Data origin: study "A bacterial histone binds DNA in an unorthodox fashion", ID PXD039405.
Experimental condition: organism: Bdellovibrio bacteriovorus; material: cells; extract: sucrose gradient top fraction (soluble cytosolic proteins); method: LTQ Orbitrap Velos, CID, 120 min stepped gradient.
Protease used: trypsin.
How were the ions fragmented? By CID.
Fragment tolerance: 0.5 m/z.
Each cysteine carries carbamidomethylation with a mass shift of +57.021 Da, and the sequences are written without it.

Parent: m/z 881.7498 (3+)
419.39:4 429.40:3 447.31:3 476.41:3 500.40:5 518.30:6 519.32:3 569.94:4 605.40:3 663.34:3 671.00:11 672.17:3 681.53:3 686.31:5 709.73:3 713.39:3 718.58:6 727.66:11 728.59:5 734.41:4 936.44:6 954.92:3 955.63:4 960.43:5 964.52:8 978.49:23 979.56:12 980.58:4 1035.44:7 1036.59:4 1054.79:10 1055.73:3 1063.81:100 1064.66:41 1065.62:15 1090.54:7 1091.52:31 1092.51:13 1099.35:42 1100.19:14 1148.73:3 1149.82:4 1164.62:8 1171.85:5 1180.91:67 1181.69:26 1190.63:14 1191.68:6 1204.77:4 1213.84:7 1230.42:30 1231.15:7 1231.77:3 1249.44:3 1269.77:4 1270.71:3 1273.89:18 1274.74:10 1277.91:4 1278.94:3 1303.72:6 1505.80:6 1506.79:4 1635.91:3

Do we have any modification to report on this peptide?
None.

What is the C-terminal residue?
The residue is lysine (K).

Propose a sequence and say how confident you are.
{"PSVYAPASVHESDLVLEDEEEEAK": 0.99}

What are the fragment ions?
y19²⁺	1063.81
y21²⁺	1180.91
y20²⁺	1099.35
y9	1091.52
y22²⁺	1230.42
y8	978.49
y23²⁺	1273.89
y10	1190.63
y9+i	1092.51
b13²⁺	671.00
b14²⁺	727.66
y19-H2O²⁺	1054.79
b22²⁺	1213.84
b5	518.30
y13	1505.80
y10+i	1191.68
y11	1303.72
y8-H2O	960.43
b5-H2O	500.40
b7	686.31
y6	734.41
b18²⁺	955.63
b11²⁺	569.94
y13+i	1506.79
b4	447.31
y5	605.40
y4	476.41
b5+i	519.32